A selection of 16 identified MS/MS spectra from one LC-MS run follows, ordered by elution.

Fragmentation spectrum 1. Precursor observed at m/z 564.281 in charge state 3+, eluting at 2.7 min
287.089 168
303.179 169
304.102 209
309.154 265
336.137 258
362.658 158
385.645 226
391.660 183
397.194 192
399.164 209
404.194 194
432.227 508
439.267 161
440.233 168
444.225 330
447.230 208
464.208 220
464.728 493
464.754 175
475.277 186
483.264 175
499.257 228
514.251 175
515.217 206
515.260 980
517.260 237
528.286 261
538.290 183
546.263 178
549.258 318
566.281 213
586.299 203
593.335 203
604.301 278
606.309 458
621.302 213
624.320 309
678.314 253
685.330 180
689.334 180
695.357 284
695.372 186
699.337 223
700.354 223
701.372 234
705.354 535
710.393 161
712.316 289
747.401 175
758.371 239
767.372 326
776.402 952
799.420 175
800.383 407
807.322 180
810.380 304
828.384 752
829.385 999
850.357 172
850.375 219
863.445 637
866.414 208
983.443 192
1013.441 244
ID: RTADAPSEPAASPHQR
Probability correct: 0.99
Molecular formula: C69H111N25O25; Calculated monoisotopic mass: 1689.8183 Da; Protein: Protein FAM171A1 (FAM171A1, Q5VUB5); Species: Homo sapiens
Assigned peaks: 303.18 is y2, 432.23 is y8 2+, 440.23 is y3, 444.23 is b4, 515.26 is b5, 606.31 is y5-H2O, 624.32 is y5, 695.36 is y6, 699.34 is b7, 800.38 is a8, 810.38 is b8-H2O, 828.38 is b8, 863.45 is y8

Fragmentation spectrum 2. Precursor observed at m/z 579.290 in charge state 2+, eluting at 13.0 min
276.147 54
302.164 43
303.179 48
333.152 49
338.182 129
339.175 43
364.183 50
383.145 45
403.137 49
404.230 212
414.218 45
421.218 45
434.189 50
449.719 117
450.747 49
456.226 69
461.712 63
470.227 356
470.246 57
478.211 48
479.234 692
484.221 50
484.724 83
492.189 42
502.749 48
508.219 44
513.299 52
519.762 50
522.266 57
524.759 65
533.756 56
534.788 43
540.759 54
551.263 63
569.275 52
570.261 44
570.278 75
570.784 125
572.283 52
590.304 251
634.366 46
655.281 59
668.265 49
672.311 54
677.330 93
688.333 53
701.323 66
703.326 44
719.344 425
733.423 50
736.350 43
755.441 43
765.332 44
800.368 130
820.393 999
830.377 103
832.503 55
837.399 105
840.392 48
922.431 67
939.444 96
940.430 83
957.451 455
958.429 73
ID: TVHTEWTQR
Probability correct: 0.99
Molecular formula: C50H76N16O16; Calculated monoisotopic mass: 1156.5625 Da; Protein: Acylamino-acid-releasing enzyme (APEH, P13798); Species: Homo sapiens
Assigned peaks: 303.18 is y2, 338.18 is b3, 404.23 is y3, 421.22 is b4-H2O, 470.23 is y7-H2O 2+, 479.23 is y7 2+, 519.76 is y8-H2O 2+, 570.28 is precursor-H2O 2+, 590.30 is y4, 719.34 is y5, 736.35 is b6-H2O, 820.39 is y6, 837.40 is b7-H2O, 939.44 is y7-H2O, 940.43 is y7-NH3, 957.45 is y7

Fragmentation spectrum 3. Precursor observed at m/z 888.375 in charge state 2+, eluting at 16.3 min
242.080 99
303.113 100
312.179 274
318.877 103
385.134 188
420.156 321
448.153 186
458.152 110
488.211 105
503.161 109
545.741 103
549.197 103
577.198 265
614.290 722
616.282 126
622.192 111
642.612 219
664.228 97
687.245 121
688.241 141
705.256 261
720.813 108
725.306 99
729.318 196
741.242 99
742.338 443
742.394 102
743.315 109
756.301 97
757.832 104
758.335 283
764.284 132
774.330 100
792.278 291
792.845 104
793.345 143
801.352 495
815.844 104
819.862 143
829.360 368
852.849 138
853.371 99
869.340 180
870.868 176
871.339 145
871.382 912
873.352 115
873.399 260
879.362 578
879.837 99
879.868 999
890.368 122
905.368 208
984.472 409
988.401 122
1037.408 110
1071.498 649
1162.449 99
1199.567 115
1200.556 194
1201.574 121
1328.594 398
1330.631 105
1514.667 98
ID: C[Propionamide]SGEEQSLEQC[Propionamide]QHR
Probability correct: 0.99
Molecular formula: C68H110N24O28S2; Calculated monoisotopic mass: 1774.7363 Da; Protein: CD5 antigen-like (CD5L, O43866); Species: Homo sapiens
Assigned peaks: 303.11 is internal QC[Propionamide], 312.18 is y2, 420.16 is a4, 448.15 is b4, 549.20 is a5, 577.20 is b5, 614.29 is y4, 687.25 is b6-H2O, 705.26 is b6, 720.81 is y11-NH3 2+, 725.31 is y5-NH3, 729.32 is y11 2+, 742.34 is y5, 757.83 is y12 2+, 764.28 is a7, 792.28 is b7, 792.85 is y13-NH3 2+, 793.35 is y13-NH3 2+ isotope, 801.35 is y13 2+, 853.37 is y6-H2O, 871.38 is y6, 879.36 is precursor-H2O 2+, 879.87 is precursor-NH3 2+, 905.37 is b8, 984.47 is y7, 1071.50 is y8, 1162.45 is b10, 1199.57 is y9, 1328.59 is y10, 1514.67 is y12

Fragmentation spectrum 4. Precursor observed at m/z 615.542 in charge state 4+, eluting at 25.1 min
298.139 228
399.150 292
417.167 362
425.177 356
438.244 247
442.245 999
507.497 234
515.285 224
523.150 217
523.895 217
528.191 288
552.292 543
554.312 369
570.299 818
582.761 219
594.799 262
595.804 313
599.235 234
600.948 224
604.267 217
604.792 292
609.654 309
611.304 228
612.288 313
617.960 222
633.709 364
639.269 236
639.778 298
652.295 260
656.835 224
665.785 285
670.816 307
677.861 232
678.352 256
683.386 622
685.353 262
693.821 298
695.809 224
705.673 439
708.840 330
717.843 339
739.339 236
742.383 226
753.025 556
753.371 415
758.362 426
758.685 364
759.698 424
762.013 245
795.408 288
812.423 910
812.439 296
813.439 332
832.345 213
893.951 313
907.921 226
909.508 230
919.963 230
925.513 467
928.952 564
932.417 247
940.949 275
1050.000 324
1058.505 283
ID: GEGTEEAEC[Propionamide]KKDDALELQSHAK
Probability correct: 0.90
Molecular formula: C100H163N29O41S; Calculated monoisotopic mass: 2458.1282 Da; Protein: A-kinase anchor protein 12 (AKAP12, Q02952); Species: Homo sapiens
Assigned peaks: 442.25 is y4, 552.29 is y5-H2O, 570.30 is y5, 604.79 is y11-H2O 2+, 665.79 is b12-H2O 2+, 677.86 is y12 2+, 683.39 is y6, 705.67 is y18 3+, 758.36 is y20 3+, 795.41 is y7-NH3, 812.42 is y7, 919.96 is y16-H2O 2+, 925.51 is y8, 928.95 is y16 2+

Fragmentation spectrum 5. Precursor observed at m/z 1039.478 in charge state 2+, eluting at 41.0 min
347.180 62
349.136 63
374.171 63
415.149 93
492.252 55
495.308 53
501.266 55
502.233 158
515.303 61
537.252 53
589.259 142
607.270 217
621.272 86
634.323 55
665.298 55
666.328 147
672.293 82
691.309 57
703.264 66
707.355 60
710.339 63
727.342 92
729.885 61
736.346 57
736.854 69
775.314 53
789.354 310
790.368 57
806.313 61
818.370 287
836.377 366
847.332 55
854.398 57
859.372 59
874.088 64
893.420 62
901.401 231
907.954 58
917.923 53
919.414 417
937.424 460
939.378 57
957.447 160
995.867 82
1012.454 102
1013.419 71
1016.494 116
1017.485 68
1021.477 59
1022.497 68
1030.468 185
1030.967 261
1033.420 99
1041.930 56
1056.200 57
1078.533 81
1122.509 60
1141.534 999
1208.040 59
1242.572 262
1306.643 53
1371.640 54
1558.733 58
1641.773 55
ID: ATAEFSTQTPSPAPASDM[Oxidation]PR
Probability correct: 0.90
Molecular formula: C87H136N24O33S; Calculated monoisotopic mass: 2076.9422 Da; Protein: Protein bassoon (BSN, Q9UPA5); Species: Homo sapiens
Assigned peaks: 502.23 is b5-H2O, 589.26 is b6-H2O, 607.27 is b6, 621.27 is y5, 727.34 is y14-H2O 2+, 736.35 is y14 2+, 736.85 is y14 2+ isotope, 789.35 is y7, 818.37 is b8-H2O, 836.38 is b8, 917.92 is y17 2+, 919.41 is b9-H2O, 937.42 is b9, 957.45 is y9, 1030.47 is precursor-H2O 2+, 1030.97 is precursor-NH3 2+, 1141.53 is y11, 1242.57 is y12, 1306.64 is y13-CH4SO, 1558.73 is y15

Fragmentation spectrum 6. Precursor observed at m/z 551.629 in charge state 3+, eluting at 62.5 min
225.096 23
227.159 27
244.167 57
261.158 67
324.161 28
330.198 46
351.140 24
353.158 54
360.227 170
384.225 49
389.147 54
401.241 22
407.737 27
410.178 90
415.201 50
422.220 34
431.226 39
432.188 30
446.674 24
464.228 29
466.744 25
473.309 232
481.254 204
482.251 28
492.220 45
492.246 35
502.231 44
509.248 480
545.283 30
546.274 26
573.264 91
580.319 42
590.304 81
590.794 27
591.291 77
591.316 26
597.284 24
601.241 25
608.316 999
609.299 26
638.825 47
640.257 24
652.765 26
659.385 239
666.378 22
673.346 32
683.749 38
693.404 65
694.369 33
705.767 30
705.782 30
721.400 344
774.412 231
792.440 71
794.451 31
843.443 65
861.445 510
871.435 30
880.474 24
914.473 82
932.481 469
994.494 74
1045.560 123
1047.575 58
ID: SHQGVVIASDWLVGGK
Probability correct: 0.99
Molecular formula: C74H117N21O22; Calculated monoisotopic mass: 1651.8682 Da; Protein: WD repeat-containing protein 37 (WDR37, Q9Y2I8); Species: Homo sapiens
Assigned peaks: 225.10 is b2, 261.16 is y3, 330.20 is y6 2+, 353.16 is b3, 360.23 is y4, 384.23 is internal QGVV, 389.15 is internal SDW, 410.18 is b4, 422.22 is y8-H2O 2+, 431.23 is y8 2+, 466.74 is y9 2+, 473.31 is y5, 481.25 is a5, 492.22 is b5-NH3, 502.23 is internal SDWL, 509.25 is b5, 580.32 is a6, 590.30 is b6-H2O, 590.79 is b11 2+, 591.29 is b6-NH3, 608.32 is b6, 638.83 is b12-NH3 2+, 659.39 is y6, 693.40 is a7, 721.40 is b7, 774.41 is y7, 792.44 is b8, 843.44 is y8-H2O, 861.45 is y8, 914.47 is y9-H2O, 932.48 is y9, 994.49 is b10, 1045.56 is y10

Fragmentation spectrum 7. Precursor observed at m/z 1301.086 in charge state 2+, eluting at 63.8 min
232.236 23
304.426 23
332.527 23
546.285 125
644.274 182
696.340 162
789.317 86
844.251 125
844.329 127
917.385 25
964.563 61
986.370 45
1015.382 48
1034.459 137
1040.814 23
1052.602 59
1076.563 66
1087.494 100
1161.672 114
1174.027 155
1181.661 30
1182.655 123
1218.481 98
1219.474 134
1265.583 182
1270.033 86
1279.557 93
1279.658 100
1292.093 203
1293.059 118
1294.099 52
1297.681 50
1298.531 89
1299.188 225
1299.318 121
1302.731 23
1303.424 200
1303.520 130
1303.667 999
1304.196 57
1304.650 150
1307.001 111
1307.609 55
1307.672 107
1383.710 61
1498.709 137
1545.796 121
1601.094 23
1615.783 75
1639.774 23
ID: AADC[Propionamide]EVEQWDSDEPIPAKELER
Probability correct: 0.90
Molecular formula: C110H169N29O42S; Calculated monoisotopic mass: 2600.1701 Da; Protein: Glyoxylate reductase/hydroxypyruvate reductase (GRHPR, Q9UBQ7); Species: Homo sapiens
Assigned peaks: 546.29 is y4, 789.32 is b7, 917.39 is b8, 1052.60 is y9, 1181.66 is y10, 1218.48 is b10, 1219.47 is b10 isotope, 1265.58 is y21 2+, 1279.66 is y11-NH3, 1292.09 is precursor-H2O 2+, 1383.71 is y12, 1498.71 is y13

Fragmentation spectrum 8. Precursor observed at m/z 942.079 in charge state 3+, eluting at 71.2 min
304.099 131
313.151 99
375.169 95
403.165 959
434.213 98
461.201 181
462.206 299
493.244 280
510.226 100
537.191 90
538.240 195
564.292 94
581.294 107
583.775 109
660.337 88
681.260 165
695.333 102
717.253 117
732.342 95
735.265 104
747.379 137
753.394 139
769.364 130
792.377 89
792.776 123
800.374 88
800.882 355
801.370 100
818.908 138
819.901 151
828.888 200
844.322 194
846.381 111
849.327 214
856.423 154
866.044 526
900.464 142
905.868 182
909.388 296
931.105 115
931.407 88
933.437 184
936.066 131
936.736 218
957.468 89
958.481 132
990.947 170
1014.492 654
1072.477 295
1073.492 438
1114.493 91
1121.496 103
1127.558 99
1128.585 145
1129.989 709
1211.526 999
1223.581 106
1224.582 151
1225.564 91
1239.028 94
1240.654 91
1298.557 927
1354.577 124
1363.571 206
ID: VEC[Propionamide]YDYDNDGSHDLIGTFQTTMTK
Probability correct: 0.99
Molecular formula: C120H178N30O45S2; Calculated monoisotopic mass: 2823.2004 Da; Protein: Copine-3 (CPNE3, O75131); Species: Homo sapiens
Assigned peaks: 375.17 is a3, 403.17 is b3, 564.29 is y10 2+, 581.29 is y5, 681.26 is b5, 735.27 is b12 2+, 792.78 is b13 2+, 818.91 is y15 2+, 844.32 is b6, 849.33 is b14 2+, 856.42 is y7, 905.87 is b15 2+, 933.44 is y17 2+, 936.07 is precursor-H2O 3+, 957.47 is y8, 990.95 is y18 2+, 1014.49 is y9, 1072.48 is y19 2+, 1121.50 is y20-NH3 2+, 1127.56 is y10, 1129.99 is y20 2+, 1211.53 is y21 2+, 1240.65 is y11, 1298.56 is y22 2+, 1354.58 is y23-NH3 2+

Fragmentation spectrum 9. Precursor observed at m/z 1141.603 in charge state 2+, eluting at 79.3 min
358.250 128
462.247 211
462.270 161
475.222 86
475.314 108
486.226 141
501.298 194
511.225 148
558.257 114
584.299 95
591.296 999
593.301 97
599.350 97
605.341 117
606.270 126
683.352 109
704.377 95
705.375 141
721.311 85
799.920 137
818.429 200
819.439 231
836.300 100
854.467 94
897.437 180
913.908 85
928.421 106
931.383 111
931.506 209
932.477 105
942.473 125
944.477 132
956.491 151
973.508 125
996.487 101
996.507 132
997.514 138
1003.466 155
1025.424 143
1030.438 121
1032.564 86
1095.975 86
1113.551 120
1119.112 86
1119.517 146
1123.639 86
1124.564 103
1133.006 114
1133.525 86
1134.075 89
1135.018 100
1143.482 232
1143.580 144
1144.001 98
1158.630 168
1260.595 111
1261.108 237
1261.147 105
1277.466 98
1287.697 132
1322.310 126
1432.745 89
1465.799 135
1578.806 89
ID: VAAQVDGGAQVQQVLNIEC[Propionamide]LR
Probability correct: 0.90
Molecular formula: C96H164N30O32S; Calculated monoisotopic mass: 2281.1849 Da; Protein: AP-2 complex subunit alpha-1 (AP2A1, O95782); Species: Homo sapiens
Assigned peaks: 462.25 is y3, 584.30 is b6, 591.30 is y4, 704.38 is y5, 818.43 is y6, 897.44 is b10, 931.51 is y7, 996.51 is b11, 997.51 is b11 isotope, 1124.56 is b12, 1158.63 is y9, 1578.81 is b16

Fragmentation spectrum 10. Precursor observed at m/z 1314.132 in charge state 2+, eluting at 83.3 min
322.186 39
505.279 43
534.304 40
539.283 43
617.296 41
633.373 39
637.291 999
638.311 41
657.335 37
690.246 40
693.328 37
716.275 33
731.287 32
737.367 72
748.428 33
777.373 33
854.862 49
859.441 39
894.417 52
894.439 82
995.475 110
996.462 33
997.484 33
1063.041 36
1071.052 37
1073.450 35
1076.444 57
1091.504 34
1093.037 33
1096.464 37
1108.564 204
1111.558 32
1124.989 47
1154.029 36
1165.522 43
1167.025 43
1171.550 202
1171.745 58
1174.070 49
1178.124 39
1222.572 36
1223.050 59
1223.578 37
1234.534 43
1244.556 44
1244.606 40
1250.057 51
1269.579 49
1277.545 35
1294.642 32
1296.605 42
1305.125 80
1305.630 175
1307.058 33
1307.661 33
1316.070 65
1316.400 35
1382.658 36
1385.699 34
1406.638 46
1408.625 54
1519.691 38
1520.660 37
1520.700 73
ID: ALTPQC[Propionamide]GSGEDLYILTGTVPSDYR
Probability correct: 0.90
Molecular formula: C114H179N29O40S; Calculated monoisotopic mass: 2626.2585 Da; Protein: Endonuclease domain-containing 1 protein (ENDOD1, O94919); Species: Homo sapiens
Assigned peaks: 637.29 is y5, 894.44 is y8, 995.48 is y9, 1108.56 is y10, 1171.55 is y21 2+, 1305.13 is precursor-H2O 2+, 1305.63 is precursor-NH3 2+, 1406.64 is b13, 1519.69 is b14

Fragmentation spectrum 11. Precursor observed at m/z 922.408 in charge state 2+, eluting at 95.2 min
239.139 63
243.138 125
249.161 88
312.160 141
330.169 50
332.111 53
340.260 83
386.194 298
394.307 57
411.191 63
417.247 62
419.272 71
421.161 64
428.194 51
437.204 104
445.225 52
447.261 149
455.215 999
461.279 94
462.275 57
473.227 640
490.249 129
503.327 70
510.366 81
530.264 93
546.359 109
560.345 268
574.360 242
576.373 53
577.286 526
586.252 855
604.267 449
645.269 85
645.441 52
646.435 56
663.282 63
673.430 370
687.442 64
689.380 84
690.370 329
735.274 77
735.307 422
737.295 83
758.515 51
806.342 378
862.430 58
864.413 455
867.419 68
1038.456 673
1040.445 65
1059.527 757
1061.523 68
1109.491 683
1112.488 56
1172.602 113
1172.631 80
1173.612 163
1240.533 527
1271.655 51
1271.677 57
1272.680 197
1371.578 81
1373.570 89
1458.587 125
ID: [Acetyl]-TLESMMAC[Propionamide]C[Propionamide]LSDEVK
Probability correct: 0.99
Molecular formula: C74H126N18O28S4; Calculated monoisotopic mass: 1842.7872 Da; Protein: Guanine nucleotide-binding protein subunit alpha-11 (GNA11, P29992); Species: Homo sapiens
Assigned peaks: 239.14 is b2-H2O, 332.11 is internal SDE, 386.19 is b3, 421.16 is internal SMMA, 455.22 is b4-H2O, 473.23 is b4, 490.25 is y4, 577.29 is y5, 586.25 is b5-H2O, 604.27 is b5, 690.37 is y6, 735.31 is b6, 806.34 is b7, 864.41 is y7, 1038.46 is y8, 1109.49 is y9, 1240.53 is y10, 1371.58 is y11, 1458.59 is y12
Likely also present: LLIYAVLPTGDVIGDSAK (2+, m/z 923.03): 340.26 is b3, 574.36 is b5, 673.43 is b6, 689.38 is y7, 1059.53 is y11, 1271.68 is y13

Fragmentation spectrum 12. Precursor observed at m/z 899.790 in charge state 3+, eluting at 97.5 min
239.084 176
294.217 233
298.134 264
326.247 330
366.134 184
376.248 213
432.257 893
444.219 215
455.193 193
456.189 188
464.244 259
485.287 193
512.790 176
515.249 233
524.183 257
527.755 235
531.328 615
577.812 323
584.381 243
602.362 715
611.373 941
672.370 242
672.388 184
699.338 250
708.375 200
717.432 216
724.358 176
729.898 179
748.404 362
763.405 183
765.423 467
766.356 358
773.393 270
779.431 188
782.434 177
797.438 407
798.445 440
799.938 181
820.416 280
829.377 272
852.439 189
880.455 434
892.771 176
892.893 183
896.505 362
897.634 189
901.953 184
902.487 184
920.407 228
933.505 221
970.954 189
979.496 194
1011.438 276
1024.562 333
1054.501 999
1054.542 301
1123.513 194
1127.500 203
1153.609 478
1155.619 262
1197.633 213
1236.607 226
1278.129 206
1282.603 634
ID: ILVEGVGEVQEYVDIC[Propionamide]DYAVGLSR
Probability correct: 0.99
Molecular formula: C119H189N29O40S; Calculated monoisotopic mass: 2696.3367 Da; Protein: Alpha-aminoadipic semialdehyde dehydrogenase (ALDH7A1, P49419); Species: Homo sapiens
Assigned peaks: 326.25 is b3, 432.26 is y4, 524.18 is internal C[Propionamide]DYA, 527.76 is y9 2+, 531.33 is y5, 602.36 is y6, 611.37 is b6, 748.40 is y7-NH3, 765.42 is y7, 779.43 is b8-H2O, 797.44 is b8, 880.46 is y8, 896.51 is b9, 1024.56 is b10, 1054.50 is y9, 1153.61 is b11, 1282.60 is y11

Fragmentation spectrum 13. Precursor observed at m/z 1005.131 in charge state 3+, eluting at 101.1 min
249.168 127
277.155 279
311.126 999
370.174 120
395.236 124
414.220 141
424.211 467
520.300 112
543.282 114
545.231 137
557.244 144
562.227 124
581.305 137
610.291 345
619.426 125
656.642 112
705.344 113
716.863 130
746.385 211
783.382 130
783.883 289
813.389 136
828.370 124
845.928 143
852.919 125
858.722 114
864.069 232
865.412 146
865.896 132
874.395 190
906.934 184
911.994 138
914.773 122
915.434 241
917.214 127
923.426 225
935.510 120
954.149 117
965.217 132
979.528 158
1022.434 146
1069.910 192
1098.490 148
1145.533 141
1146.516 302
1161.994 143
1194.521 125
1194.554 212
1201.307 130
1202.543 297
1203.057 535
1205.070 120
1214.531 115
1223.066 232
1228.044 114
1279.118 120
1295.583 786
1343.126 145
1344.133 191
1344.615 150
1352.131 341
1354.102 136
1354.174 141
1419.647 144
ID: EIGLWFHPEELVDYTSC[Propionamide]AQNWIYE
Probability correct: 0.90
Molecular formula: C140H193N31O42S; Calculated monoisotopic mass: 3012.3640 Da; Protein: Nucleoside diphosphate kinase A (NME1, P15531); Species: Homo sapiens
Assigned peaks: 311.13 is y2, 395.24 is b4-H2O, 424.21 is y3, 581.31 is b5-H2O, 610.29 is y4, 716.86 is b12-H2O 2+, 746.39 is b6, 783.38 is b13 2+, 915.43 is b15 2+, 923.43 is y7, 1145.53 is b19 2+, 1202.54 is b20 2+, 1295.58 is b21 2+, 1343.13 is b22-H2O 2+, 1352.13 is b22 2+

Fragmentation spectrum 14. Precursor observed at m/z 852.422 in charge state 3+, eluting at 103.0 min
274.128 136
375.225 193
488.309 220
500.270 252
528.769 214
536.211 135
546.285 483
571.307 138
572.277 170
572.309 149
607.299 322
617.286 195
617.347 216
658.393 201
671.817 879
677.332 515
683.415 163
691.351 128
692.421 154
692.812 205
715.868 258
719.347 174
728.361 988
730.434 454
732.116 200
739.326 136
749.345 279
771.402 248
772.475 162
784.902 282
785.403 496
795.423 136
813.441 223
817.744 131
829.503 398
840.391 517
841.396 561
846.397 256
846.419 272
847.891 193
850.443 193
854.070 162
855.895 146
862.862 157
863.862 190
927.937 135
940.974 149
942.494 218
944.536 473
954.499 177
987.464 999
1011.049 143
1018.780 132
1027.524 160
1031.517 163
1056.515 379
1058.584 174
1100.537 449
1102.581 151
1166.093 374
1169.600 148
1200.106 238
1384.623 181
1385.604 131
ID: SADDFIDKHIAELIFYMEELR
Probability correct: 0.90
Molecular formula: C116H175N27O36S; Calculated monoisotopic mass: 2554.2414 Da; Protein: Nck-associated protein 1 (NCKAP1, Q9Y2A7); Species: Homo sapiens
Assigned peaks: 546.29 is y4, 607.30 is b11 2+, 671.82 is b12 2+, 677.33 is y5, 719.35 is b13-H2O 2+, 728.36 is b13 2+, 784.90 is b14 2+, 785.40 is b14 2+ isotope, 840.39 is y6, 846.42 is precursor-H2O 3+, 987.46 is y7, 1100.54 is y8

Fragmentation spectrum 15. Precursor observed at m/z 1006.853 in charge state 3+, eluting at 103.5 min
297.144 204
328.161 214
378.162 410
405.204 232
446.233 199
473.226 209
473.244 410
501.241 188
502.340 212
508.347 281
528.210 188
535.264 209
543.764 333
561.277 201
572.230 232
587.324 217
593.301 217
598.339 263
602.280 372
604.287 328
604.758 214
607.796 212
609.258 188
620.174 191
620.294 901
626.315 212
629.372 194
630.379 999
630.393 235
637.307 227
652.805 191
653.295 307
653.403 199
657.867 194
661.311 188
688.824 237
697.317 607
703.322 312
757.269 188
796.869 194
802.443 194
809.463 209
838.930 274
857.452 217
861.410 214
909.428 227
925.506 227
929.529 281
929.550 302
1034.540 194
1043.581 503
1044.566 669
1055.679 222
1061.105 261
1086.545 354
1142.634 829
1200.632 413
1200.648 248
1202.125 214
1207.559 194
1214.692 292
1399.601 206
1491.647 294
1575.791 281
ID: FETLEPEM[Oxidation]NTLAAQITAVNDIAEQLLK
Probability correct: 0.90
Molecular formula: C132H216N32O46S; Calculated monoisotopic mass: 3017.5267 Da; Protein: Spectrin beta chain, non-erythrocytic 2 (SPTBN2, O15020); Species: Homo sapiens
Assigned peaks: 378.16 is b3, 473.23 is internal ETLE, 473.24 is b4-H2O, 598.34 is y11-H2O 2+, 602.28 is b5-H2O, 620.29 is b5, 630.38 is y5, 657.87 is y12 2+, 929.53 is y8, 1043.58 is y9, 1142.63 is y10

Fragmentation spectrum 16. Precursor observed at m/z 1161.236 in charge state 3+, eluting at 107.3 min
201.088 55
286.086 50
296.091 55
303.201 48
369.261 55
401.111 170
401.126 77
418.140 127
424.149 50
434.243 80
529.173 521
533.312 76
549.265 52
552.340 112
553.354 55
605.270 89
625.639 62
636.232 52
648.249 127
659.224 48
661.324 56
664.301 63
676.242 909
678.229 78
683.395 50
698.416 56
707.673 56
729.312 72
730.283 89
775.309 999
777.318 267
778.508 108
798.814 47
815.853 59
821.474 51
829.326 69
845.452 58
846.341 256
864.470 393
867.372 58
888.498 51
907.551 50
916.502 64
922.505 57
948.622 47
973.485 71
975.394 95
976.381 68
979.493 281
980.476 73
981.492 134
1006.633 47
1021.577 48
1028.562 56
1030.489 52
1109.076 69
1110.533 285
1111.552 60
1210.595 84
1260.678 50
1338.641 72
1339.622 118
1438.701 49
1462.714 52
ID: [Gln->pyro-Glu]-QC[Propionamide]DQFVAEYEPVLIEILVEVMDPSFVC[Propionamide]LK
Probability correct: 0.90
Molecular formula: C159H245N33O48S3; Calculated monoisotopic mass: 3480.6907 Da; Protein: Prosaposin (PSAP, P07602); Species: Homo sapiens
Assigned peaks: 201.09 is internal AE, 286.09 is b2, 401.11 is b3, 418.14 is internal C[Propionamide]DQ, 434.24 is y3, 529.17 is b4, 533.31 is y4, 552.34 is internal PVLIE, 648.25 is a5, 659.22 is b5-NH3, 661.32 is y11-NH3 2+, 676.24 is b5, 775.31 is b6, 829.33 is b7-NH3, 846.34 is b7, 864.47 is y7, 975.39 is b8, 979.49 is y8, 1110.53 is y9, 1338.64 is y11

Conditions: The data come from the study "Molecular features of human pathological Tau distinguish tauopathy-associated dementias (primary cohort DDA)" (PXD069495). Sample species: Homo sapiens. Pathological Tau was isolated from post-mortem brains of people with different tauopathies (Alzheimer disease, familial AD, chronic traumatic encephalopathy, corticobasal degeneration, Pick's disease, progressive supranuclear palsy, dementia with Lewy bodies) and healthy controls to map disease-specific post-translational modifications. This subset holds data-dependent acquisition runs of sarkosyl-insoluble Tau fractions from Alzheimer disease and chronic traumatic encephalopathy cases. Sample conditions: material: cerebral cortex; clinical group: Alzheimer disease; extract: sarkosyl-insoluble fraction. The proteins were cleaved with trypsin. Which instrument? timsTOF Pro.